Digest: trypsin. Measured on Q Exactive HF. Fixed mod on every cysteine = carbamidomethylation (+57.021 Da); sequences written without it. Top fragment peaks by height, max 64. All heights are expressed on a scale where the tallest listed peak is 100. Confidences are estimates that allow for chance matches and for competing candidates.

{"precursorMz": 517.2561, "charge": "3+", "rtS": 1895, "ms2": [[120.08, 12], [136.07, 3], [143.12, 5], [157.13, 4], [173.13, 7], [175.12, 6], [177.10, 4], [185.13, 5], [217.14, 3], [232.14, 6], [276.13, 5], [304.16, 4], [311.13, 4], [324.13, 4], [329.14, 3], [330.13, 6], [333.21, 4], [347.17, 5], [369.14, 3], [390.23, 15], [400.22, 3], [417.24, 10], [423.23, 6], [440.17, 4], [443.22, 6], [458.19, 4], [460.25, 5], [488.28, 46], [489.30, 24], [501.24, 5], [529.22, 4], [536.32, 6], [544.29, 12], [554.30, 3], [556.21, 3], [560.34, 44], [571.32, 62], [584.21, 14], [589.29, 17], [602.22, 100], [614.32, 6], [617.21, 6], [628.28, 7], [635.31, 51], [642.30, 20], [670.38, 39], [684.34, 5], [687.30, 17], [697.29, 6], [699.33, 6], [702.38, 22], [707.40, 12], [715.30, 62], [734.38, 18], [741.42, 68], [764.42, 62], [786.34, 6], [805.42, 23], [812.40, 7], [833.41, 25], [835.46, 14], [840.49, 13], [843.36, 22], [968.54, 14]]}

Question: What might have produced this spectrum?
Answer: HGEYDLAGFAVGSVK
Match confidence: 99%

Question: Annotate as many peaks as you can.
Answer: imm. F at 120.08, imm. Y at 136.07, internal AGF at 276.13, b3 at 324.13, y3 at 333.21, y4 at 390.23, y5 at 489.30, y6 at 560.34, b5-H2O at 584.21, b5 at 602.22, a6 at 687.30, b6-H2O at 697.29, y7 at 707.40, b6 at 715.30, y8 at 764.42, b7 at 786.34, y9 at 835.46, b8 at 843.36

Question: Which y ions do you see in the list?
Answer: y3, y4, y5, y6, y7, y8 and y9.

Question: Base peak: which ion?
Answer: m/z 602.22 represents b5, namely the first 5 residues (HGEYD), charge 1+.

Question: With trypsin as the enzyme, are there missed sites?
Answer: Zero missed sites.